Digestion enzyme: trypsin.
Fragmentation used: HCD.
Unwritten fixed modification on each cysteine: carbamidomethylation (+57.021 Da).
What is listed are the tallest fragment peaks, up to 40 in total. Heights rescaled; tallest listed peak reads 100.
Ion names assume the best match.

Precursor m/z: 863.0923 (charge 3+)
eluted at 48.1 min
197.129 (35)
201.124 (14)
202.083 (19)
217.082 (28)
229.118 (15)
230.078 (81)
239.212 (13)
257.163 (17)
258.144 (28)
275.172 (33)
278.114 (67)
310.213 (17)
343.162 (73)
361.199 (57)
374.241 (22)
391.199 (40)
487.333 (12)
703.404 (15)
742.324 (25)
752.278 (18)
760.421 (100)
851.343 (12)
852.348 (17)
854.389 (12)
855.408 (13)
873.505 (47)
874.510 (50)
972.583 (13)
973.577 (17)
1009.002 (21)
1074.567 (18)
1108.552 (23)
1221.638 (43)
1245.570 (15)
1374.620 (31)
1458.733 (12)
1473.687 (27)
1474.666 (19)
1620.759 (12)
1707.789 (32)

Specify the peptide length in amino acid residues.
It has 21 residues.

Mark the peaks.
202.083 a2, 230.078 b2, 310.213 int PVI, 343.162 b3, 361.199 y2, 742.324 y5, 854.389 y13^2, 855.408 y6, 1009.002 y16^2, 1245.570 y9, 1374.620 y10, 1473.687 y11, 1620.759 y12, 1707.789 y13

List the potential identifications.
NDIVEPVISFVEENFIHEDWR
Estimated probability: 0.99